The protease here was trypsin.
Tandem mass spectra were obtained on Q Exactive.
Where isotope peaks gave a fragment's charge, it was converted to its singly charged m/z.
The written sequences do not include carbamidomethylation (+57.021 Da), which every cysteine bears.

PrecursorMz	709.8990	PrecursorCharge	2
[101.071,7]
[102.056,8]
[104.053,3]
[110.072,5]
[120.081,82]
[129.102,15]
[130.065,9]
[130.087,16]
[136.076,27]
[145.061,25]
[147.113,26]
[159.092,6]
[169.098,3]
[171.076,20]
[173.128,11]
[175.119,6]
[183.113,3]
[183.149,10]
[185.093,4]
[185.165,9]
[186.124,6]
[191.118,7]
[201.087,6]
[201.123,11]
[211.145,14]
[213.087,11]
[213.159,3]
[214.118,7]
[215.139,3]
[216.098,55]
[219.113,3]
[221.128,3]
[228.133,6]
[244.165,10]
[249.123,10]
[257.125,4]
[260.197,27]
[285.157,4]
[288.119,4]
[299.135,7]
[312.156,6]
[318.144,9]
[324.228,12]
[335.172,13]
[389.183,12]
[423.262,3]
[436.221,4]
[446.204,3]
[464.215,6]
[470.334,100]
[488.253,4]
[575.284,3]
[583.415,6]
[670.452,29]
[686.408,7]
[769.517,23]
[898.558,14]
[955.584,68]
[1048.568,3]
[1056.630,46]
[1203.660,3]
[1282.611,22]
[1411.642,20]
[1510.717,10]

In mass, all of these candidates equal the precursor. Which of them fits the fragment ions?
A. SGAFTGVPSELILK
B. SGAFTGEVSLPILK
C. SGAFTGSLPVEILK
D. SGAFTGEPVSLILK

Answer: B
Series b and y, matched ions: 8 for A, 12 for B, 8 for C and 9 for D.

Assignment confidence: 99%
Ion assignments: imm E (102.056); imm F (120.081); y1-H2O (129.102); y1-NH3 (130.087); b2 (145.061); y1 (147.113); SL-CO internal (173.128); SL-H2O internal (183.113); LP-CO internal (183.149); AF-CO internal (191.118); SL internal (201.123); LP internal (211.145); b3 (216.098); AF internal (219.113); FT-CO internal (221.128); FT internal (249.123); y2 (260.197); TGE internal (288.119); LPI internal (324.228); a5 (436.221); b5-H2O (446.204); b5 (464.215); y4 (470.334); y5 (583.415); y6 (670.452); y7 (769.517); y8 (898.558); y9 (955.584); y10 (1056.630)